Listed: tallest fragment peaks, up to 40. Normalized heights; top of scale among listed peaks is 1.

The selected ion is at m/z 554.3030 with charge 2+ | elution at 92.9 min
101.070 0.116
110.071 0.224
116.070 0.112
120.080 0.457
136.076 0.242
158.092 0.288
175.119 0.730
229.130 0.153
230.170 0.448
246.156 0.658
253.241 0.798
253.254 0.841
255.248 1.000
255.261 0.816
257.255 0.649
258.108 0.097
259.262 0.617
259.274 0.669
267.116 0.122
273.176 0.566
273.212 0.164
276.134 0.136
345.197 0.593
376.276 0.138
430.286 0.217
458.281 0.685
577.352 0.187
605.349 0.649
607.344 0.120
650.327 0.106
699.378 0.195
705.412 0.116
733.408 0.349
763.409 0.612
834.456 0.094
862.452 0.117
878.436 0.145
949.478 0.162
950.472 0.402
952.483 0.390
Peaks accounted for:
- y1, 175.119
- y2, 246.156
- y5, 650.327
- y6, 763.409
- b1, 345.197
- b2, 458.281
- b3, 605.349
- b4, 733.408
- b5, 862.452
- y1-NH3, 158.092
- y2-NH3, 229.130
- a2, 430.286
- a3, 577.352
- a4, 705.412
- a5, 834.456
- Q immonium, 101.070
- F immonium, 120.080
- cleaved tag, 230.170
Best hit: [+229.1629]-DLFQEAR (prob. 0.99)
Error: -0.8 ppm
Bonds covered: 6 of 6
Residues the ladder does not order: none

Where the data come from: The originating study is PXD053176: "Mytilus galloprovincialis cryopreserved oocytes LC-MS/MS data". In terms of species, the sample is from Mytilus galloprovincialis. Protein digestion was performed with trypsin. Measured on LTQ Orbitrap Elite.